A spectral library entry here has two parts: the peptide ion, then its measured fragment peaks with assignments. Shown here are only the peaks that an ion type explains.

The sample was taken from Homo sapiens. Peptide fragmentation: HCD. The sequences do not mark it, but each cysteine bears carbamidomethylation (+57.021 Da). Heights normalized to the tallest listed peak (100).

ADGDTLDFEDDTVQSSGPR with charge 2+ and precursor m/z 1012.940
[1452.63] 100 <y13>
[1190.53] 76 <y11>
[1337.60] 72 <y12>
[1061.49] 64 <y10>
[946.46] 42 <y9>
[503.26] 39 <y5>
[631.31] 39 <y6>
[831.43] 35 <y8>
[359.12] 21 <b4>
[442.16] 20 <b5-H2O>
[730.38] 18 <y7>
[416.23] 16 <y4>
[1172.52] 15 <y11-H2O>
[274.10] 15 <int GDT>
[330.17] 14 <int DTL>
[329.19] 13 <y3>
[175.12] 13 <y1>
[670.28] 12 <b7-H2O>
[389.13] 8 <int DGDT>
[688.28] 8 <b7>
[187.07] 7 <b2>
[1666.75] 7 <y15>
[187.14] 7 <int TL-CO>
[460.17] 7 <b5>
[545.26] 7 <a6>
[555.24] 7 <b6-H2O>
[573.25] 7 <b6>
[1434.61] 7 <y13-H2O>
[272.17] 6 <y2>
[217.08] 6 <int DT>
[215.14] 6 <int TL>
[244.09] 5 <b3>
[614.29] 5 <y6-NH3>
[312.16] 5 <int DTL-H2O>
[199.07] 5 <int DT-H2O>
[155.08] 5 <int GP>
Confidence in the match: confident

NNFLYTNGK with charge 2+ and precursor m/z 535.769
[582.29] 100 <y5>
[695.37] 73 <y6>
[229.09] 64 <b2>
[419.23] 48 <y4>
[842.44] 44 <y7>
[376.16] 38 <b3>
[212.07] 33 <b2-NH3>
[318.18] 26 <y3>
[359.14] 23 <b3-NH3>
[204.13] 16 <y2>
[402.20] 10 <y4-NH3>
[301.15] 10 <y3-NH3>
[201.10] 10 <a2>
[565.27] 10 <y5-NH3>
[564.28] 9 <y5-H2O>
[136.08] 9 <Y immonium>
[678.35] 7 <y6-NH3>
[677.36] 6 <y6-H2O>
[233.16] 6 <int FL-CO>
[147.12] 5 <y1>
[261.16] 5 <int FL>
[401.22] 5 <y4-H2O>
[472.22] 4 <b4-NH3>
[527.26] 4 <prec-NH3^2>
[375.20] 4 <int NFL>
[826.42] 4 <y7-NH3+i>
[825.41] 4 <y7-NH3>
[277.16] 3 <int LY>
Confidence in the match: confident

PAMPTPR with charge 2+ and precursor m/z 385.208
[169.10] 100 <b2>
[470.28] 79 <y4>
[672.36] 59 <y6>
[141.10] 59 <a2>
[601.32] 50 <y5>
[452.27] 41 <y4-H2O>
[175.12] 35 <y1>
[654.34] 19 <y6-H2O>
[272.17] 19 <y2>
[255.15] 19 <y2-NH3>
[158.09] 7 <y1-NH3>
[300.14] 3 <b3>
[376.21] 3 <prec-H2O^2>
[583.30] 3 <y5-H2O>
[112.09] 2 <R-NH3 immonium>
Confidence in the match: probable

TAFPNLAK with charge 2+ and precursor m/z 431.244
[145.10] 100 <a2>
[542.33] 98 <y5>
[120.08] 73 <F immonium>
[689.40] 57 <y6>
[173.09] 46 <b2>
[325.19] 32 <int PNL>
[212.10] 29 <int PN>
[396.22] 19 <int PNLA>
[445.28] 13 <y4>
[271.67] 12 <y5^2>
[331.23] 12 <y3>
[472.25] 9 <int FPNL>
[760.43] 9 <y7>
[129.10] 8 <y1-H2O>
[218.15] 8 <y2>
[345.20] 8 <y6^2>
[359.17] 6 <int FPN>
[147.11] 6 <y1>
[428.25] 6 <y4-NH3>
[245.13] 4 <int FP>
[130.09] 4 <y1-NH3>
[217.13] 4 <int FP-CO>
[525.30] 4 <y5-NH3>
[200.14] 3 <y2-H2O>
[228.13] 3 <int NL>
[299.17] 3 <int NLA>
Confidence in the match: confident